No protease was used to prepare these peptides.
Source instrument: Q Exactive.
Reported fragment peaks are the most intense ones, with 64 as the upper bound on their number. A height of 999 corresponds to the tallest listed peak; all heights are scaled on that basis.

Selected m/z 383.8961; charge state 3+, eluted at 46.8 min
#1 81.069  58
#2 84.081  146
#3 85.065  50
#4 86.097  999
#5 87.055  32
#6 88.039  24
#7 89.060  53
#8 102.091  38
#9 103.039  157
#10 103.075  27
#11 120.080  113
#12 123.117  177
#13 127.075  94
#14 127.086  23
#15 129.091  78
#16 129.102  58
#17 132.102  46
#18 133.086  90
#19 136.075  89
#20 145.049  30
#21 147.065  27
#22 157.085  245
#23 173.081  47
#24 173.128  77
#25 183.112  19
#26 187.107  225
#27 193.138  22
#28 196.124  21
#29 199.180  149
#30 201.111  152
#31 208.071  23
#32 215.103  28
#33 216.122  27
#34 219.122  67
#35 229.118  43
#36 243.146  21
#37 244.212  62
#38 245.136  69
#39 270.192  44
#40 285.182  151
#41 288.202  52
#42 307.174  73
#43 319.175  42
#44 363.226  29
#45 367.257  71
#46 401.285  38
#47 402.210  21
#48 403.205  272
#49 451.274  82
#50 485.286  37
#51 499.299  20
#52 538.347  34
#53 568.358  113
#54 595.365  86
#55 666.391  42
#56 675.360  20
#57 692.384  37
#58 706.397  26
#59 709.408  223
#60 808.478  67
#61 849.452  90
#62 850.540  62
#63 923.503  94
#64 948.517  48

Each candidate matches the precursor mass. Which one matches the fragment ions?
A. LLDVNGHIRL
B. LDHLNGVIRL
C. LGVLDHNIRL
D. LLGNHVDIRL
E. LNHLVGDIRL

Choose A, LLDVNGHIRL.

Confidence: 0.99
Peak annotations: 86.097: imm(L/I) | 87.055: imm(N) | 88.039: imm(D) | 132.102: y1 | 199.180: a2 | 270.192: y2-H2O | 288.202: y2 | 401.285: y3 | 538.347: y4 | 595.365: y5 | 692.384: y6-NH3 | 709.408: y6 | 808.478: y7 | 923.503: y8